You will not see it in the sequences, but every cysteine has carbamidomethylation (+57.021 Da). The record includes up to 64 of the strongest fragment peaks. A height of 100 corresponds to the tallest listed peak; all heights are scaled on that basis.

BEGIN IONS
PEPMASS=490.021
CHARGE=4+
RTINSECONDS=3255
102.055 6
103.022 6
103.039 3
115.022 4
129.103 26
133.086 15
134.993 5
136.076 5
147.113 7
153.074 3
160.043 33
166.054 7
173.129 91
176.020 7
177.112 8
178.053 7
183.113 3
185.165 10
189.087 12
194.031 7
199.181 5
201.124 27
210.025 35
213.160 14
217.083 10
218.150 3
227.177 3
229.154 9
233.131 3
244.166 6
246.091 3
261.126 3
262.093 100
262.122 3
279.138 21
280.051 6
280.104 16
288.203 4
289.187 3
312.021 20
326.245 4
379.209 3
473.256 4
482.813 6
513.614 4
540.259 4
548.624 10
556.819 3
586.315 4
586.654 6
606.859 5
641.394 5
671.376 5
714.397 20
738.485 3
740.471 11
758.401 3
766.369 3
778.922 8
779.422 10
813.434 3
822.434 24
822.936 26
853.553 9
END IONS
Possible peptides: {"SLISESEVARKPEIEAAK": "confident"}
Mods: none
Elemental formula: C84H145N23O30
Intensity explained: 38%
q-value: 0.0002
Stretches of unproven order: S1-L2, S6-V8, A9-K11, P12-E15
Assignments: 102.055: immonium E, 129.103: y1-H2O, 147.113: y1, 173.129: a2, 183.113: b2-H2O, 201.124: b2, 218.150: y2, 289.187: y3, 379.209: y7^2, 548.624: y15^3, 556.819: y10^2, 586.315: y16^3, 586.654: y16^3 iso1, 714.397: y13^2, 778.922: y14^2, 779.422: y14^2 iso1, 813.434: y15-H2O^2, 822.434: y15^2, 822.936: y15^2 iso1

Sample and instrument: The sample analysed here came from Marchantia polymorpha. The study sets up miniTurbo-based proximity biotin labelling in the liverwort Marchantia polymorpha, using the plasma membrane SNARE proteins MpSYP12A and MpSYP13B as baits. Streptavidin pulldowns are compared with a Myc co-immunoprecipitation approach to identify candidate interactors of each SNARE. Proteolysis was carried out with trypsin. MS/MS on Q Exactive, fragmentation by HCD.